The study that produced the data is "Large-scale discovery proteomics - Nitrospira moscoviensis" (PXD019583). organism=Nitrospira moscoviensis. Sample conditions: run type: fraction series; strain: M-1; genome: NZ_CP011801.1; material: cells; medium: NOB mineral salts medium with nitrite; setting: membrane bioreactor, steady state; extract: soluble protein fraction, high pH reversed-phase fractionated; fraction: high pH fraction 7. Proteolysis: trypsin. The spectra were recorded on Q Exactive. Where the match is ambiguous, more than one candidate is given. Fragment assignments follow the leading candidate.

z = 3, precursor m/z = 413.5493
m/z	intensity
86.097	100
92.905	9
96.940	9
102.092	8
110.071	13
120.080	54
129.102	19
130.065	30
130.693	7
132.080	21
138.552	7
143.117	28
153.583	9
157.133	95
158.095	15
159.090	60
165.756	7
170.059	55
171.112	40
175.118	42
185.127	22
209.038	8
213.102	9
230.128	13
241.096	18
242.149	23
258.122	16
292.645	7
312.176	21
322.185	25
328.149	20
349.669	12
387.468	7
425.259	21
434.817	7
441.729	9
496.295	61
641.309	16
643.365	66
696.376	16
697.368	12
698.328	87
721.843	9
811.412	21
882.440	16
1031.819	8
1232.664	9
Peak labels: y1 (175.118), y2 (312.176), y5++ (292.645), y6 (641.309), y7 (698.328), y7++ (349.669), y8 (811.412), y9 (882.440), y9++ (441.729), b2 (258.122), a2 (230.128), int(AVA) (242.149), L/I immonium (86.097), H immonium (110.071), W immonium (159.090)
Proposed sequence: WAVALGGGTNHR [99%]
Mods: none
Formula: C54H83N19O15
Precursor error: -4.5 ppm
Matched intensity: 38%
Bond coverage: 8 of 11
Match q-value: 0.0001
Order taken from the database: W1-A2, G8-N10